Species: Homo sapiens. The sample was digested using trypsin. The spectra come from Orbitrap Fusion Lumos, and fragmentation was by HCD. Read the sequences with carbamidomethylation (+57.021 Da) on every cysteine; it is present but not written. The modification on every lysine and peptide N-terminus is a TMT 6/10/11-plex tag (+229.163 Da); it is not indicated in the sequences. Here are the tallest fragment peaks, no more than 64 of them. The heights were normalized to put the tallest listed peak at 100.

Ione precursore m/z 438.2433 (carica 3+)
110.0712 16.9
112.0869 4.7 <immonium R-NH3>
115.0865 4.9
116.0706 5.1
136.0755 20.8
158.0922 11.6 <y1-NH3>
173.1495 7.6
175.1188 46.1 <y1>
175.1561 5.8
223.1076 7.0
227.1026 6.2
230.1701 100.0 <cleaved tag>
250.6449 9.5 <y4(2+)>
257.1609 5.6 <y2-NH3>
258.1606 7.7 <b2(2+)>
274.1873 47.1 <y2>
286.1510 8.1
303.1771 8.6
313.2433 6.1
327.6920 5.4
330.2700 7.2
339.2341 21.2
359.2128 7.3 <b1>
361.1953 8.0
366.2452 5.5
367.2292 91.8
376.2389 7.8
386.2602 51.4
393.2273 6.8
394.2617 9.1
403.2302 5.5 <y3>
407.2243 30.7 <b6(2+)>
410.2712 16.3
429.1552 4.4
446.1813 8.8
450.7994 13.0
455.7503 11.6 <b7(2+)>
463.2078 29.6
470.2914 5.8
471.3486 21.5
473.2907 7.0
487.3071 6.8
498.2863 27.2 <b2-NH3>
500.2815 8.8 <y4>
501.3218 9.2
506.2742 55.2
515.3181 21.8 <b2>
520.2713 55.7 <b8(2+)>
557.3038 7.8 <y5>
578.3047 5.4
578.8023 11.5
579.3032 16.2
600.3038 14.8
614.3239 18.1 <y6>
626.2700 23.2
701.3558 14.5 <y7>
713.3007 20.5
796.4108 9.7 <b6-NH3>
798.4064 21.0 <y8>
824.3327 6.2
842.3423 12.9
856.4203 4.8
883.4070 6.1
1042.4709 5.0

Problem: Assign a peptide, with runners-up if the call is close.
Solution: ERPSGGPEVR
How sure: 99%

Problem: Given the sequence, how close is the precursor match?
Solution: By calculation the m/z is 438.2439, which means an error of -1.3 ppm.

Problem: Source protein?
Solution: Folylpolyglutamate synthase, mitochondrial (FPGS, Q05932), residues 400 to 409.

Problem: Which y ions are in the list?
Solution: y1, y2, y3, y4, y5, y6, y7 and y8.